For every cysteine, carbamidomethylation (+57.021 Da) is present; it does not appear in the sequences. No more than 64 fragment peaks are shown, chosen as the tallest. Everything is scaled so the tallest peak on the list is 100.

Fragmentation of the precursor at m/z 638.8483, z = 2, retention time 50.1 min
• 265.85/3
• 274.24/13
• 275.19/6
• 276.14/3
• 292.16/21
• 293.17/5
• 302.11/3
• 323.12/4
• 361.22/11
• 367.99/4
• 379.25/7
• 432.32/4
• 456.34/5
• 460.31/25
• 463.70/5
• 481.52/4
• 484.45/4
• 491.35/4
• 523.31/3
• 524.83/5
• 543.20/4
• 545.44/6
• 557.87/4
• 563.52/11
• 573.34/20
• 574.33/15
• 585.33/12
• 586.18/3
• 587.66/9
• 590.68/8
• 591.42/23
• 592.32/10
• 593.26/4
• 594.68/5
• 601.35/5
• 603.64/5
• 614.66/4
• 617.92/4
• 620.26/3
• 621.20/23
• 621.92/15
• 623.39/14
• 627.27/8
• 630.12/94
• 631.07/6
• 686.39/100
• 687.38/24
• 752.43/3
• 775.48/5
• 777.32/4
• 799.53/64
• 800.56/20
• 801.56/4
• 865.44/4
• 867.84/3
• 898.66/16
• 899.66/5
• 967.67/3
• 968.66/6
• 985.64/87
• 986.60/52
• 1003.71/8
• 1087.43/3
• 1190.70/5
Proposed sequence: YQSVLPSLDVR, probability 0.99
Modifications: none | Chemical formula: C57H93N15O18 | Monoisotopic mass: 1275.6823 Da | Precursor error: -0.2 ppm | Share of listed intensity explained: 71% | Bond coverage: 6 of 10 | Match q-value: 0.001 | Precursor neutral mass: 1275.682 Da
Annotated peaks: y2 274.24, y6 686.39, y7 799.53, y8 898.66, y9 985.64, b2 292.16, b3 379.25, b5 591.42, b7 775.48, b9 1003.71, y9-H2O 967.67, y9-NH3 968.66, b3-H2O 361.22, b4-H2O 460.31, b5-H2O 573.34, parent-H2O(2+) 630.12, b5 M+1 592.32, y6 M+1 687.38, y7 M+1 800.56, y8 M+1 899.66, y9 M+1 986.60

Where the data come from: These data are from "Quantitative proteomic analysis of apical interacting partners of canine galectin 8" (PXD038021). This sample is of Canis lupus familiaris origin. Proteins were cut into peptides with trypsin. Instrument = LTQ Orbitrap Elite; fragmentation = CID. Fragment masses are of low resolution, good to about 0.5 m/z.